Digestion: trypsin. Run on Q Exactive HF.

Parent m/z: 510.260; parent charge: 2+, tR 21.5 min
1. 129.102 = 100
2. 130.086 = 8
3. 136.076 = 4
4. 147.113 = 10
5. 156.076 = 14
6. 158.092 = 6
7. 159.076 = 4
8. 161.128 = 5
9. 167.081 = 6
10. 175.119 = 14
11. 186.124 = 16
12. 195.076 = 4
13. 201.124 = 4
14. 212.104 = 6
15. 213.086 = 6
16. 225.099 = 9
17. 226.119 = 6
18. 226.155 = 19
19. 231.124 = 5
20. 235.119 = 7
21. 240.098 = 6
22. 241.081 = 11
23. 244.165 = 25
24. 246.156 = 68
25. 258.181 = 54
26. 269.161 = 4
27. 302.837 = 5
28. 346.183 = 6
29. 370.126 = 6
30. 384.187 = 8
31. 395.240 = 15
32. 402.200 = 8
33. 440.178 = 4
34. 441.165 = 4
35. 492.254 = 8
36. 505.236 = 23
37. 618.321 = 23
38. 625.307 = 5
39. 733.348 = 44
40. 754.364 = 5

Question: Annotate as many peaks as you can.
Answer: y_1 +R (175.12), y_2 +A (246.16), y_5 +SGD (505.24), y_6 +L (618.32), y_7 +D (733.35), b_2 +TG (159.08), b_4 +KD (402.20), y_1-NH3 (158.09), b_3-H2O (269.16), b_4-H2O (384.19)

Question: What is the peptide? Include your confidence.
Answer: TGKDLSGDAR (firm, 99%)

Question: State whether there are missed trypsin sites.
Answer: Missed cleavages: 1; C-terminal to K3.